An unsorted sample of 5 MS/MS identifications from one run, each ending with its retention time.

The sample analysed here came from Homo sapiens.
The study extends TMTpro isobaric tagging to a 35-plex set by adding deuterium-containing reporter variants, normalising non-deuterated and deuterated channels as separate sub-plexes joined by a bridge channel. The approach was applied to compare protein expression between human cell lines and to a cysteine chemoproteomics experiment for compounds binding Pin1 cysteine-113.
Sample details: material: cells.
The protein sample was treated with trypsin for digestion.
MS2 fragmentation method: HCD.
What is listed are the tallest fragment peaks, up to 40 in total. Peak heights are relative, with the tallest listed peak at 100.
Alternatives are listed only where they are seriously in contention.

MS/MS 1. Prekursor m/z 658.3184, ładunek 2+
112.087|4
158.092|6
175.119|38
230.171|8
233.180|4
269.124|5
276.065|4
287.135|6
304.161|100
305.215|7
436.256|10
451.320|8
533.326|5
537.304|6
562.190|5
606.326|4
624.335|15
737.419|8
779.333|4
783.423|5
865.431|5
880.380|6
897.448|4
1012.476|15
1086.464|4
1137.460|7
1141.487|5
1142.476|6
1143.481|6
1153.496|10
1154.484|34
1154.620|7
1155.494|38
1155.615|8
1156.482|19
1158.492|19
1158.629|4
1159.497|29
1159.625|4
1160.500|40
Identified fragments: 304.161 y2+, 175.119 y1+, 624.335 b3+, 1012.476 b6+, 436.256 b1+, 737.419 b4+, 305.215 intact tag, 880.380 y7+, 158.092 y1-NH3+, 287.135 y2-NH3+, 537.304 b2+, 562.190 y4-NH3+, 897.448 b5+, 606.326 b3-H2O+, 112.087 immonium R-NH3, 276.065 internal-C(cam)D, 779.333 y6+
Putative peptide: (tmtpro)-MTSIC(cam)DER, secure
RT (min): 20.0

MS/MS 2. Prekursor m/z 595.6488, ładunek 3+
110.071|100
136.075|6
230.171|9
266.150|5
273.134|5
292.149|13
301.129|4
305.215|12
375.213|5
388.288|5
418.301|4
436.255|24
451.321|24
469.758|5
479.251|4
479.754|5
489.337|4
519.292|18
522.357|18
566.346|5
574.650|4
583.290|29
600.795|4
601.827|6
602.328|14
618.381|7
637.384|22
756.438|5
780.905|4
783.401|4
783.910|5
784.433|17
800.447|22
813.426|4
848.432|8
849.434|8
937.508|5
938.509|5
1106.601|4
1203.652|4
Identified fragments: 110.071 immonium H, 583.290 b2+, 436.255 b1+, 451.321 y1+, 637.384 y3+, 800.447 y4+, 522.357 y2+, 519.292 b2-CH4SO+, 784.433 b5-CH4SO+, 305.215 intact tag, 849.434 b5+ isotope, 848.432 b5+, 601.827 y8++, 136.075 immonium Y, 266.150 internal-PPA, 273.134 internal-HY-CO, 938.509 y5+ isotope, 937.508 y5+, 301.129 internal-HY
Putative peptide: (tmtpro)-MM(ox)PPAHYDAK(tmtpro), secure
RT (min): 25.1

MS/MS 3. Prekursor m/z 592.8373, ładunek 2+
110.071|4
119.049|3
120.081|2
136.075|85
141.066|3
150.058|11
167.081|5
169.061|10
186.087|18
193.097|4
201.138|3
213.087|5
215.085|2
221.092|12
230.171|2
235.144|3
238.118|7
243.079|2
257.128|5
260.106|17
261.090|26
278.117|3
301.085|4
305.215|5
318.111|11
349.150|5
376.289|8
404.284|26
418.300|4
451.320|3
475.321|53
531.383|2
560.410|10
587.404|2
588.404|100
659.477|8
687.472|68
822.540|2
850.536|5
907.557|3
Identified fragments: 588.404 b3+, 136.075 immonium Y, 687.472 b4+, 475.321 b2+, 404.284 b1+, 261.090 y2-NH3+, 186.087 internal-GQ, 260.106 y2-H2O+, 221.092 internal-YG, 150.058 y1+, 318.111 y3-NH3+, 560.410 a3+, 659.477 a4+, 376.289 a1+, 305.215 intact tag, 850.536 b5+, 349.150 internal-YGQ, 193.097 internal-YG-CO, 907.557 b6+, 278.117 y2+, 822.540 a5+
Putative peptide: (tmtpro)-VALVYGQM, secure
RT (min): 67.8

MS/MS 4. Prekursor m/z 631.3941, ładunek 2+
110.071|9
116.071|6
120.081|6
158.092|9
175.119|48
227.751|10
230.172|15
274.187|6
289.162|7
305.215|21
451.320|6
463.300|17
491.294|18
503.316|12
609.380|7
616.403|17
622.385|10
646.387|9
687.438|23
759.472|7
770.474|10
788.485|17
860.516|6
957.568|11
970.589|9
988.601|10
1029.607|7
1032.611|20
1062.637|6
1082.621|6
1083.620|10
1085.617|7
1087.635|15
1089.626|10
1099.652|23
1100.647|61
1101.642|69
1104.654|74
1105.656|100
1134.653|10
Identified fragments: 175.119 y1+, 687.438 b4+, 305.215 intact tag, 788.485 b5+, 616.403 b3+, 503.316 b2+, 770.474 b5-H2O+, 622.385 precursor-H2O++, 988.601 b7+, 158.092 y1-NH3+, 970.589 b7-H2O+, 646.387 y6+, 759.472 y7+, 274.187 y2+, 860.516 y8+
Putative peptide: (tmtpro)-PTLATLSVR, secure
RT (min): 48.0

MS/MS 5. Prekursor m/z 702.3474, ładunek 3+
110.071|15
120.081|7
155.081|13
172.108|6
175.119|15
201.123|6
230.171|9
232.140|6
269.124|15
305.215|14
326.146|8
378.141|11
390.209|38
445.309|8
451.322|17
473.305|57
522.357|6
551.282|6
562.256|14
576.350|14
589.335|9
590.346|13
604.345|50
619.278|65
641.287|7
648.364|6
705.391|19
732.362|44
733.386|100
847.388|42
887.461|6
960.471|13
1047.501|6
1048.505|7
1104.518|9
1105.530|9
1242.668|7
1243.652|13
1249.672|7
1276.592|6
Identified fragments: 733.386 b4+, 619.278 y7+, 473.305 b2+, 604.345 b3+, 732.362 y8+, 847.388 y9+, 390.209 y4+, 705.391 a4+, 269.124 internal-PGN, 175.119 y1+, 576.350 a3+, 305.215 intact tag, 562.256 y6+, 960.471 y10+, 155.081 internal-PG, 1105.530 y12+ isotope, 1104.518 y12+, 326.146 internal-PGNG, 445.309 a2+, 1048.505 y11+ isotope, 201.123 internal-SL, 232.140 y2+, 1047.501 y11+, 887.461 b6+
Putative peptide: (tmtpro)-PAMEPGNGSLDLGGDSAGR, secure
RT (min): 44.8